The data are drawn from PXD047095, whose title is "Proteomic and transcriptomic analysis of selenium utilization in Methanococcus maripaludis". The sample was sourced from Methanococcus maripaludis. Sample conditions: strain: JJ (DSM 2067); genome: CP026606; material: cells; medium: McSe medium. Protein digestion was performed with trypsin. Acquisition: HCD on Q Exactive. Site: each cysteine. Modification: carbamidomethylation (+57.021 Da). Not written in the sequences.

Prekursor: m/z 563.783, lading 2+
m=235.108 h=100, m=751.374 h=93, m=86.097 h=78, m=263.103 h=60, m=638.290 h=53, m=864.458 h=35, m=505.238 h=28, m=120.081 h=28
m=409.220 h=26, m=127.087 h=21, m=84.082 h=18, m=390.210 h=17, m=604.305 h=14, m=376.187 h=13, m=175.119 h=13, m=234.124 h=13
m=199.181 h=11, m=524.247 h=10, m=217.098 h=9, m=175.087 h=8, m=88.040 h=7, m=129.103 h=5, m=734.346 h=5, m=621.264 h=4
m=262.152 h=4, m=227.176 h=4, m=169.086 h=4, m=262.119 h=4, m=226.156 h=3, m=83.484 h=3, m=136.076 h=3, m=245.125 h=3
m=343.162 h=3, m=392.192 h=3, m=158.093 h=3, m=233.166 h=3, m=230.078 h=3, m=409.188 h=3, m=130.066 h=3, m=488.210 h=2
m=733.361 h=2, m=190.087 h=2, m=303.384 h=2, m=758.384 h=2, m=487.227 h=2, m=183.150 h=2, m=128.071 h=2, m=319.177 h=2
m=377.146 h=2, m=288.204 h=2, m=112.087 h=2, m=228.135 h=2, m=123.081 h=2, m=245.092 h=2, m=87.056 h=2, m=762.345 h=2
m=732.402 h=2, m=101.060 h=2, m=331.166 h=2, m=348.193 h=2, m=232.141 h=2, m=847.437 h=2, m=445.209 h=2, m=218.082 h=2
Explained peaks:
mz,ion
175.119,y1 +R
262.152,y2 +S
409.220,y3 +F
524.247,y4 +D
638.290,y5 +N
751.374,y6 +L
864.458,y7 +I
263.103,b2 +DF
376.187,b3 +I
158.093,y1-NH3
245.125,y2-NH3
392.192,y3-NH3
621.264,y5-NH3
733.361,y6-H2O
734.346,y6-NH3
847.437,y7-NH3
245.092,b2-H2O
88.040,a1
235.108,a2
348.193,a3
199.181,IL-CO internal
227.176,IL internal
228.135,LN internal
230.078,ND internal
343.162,LND internal
377.146,NDF internal
86.097,immonium L/I
87.056,immonium N
112.087,immonium R-NH3
120.081,immonium F
Candidates: {"DFILNDFSR": 0.99}
Modified residues: none; Calculated monoisotopic mass: 1125.5455 Da; Bond coverage: 7 of 8; Species: Methanococcus maripaludis; Precursor neutral mass: 1125.551 Da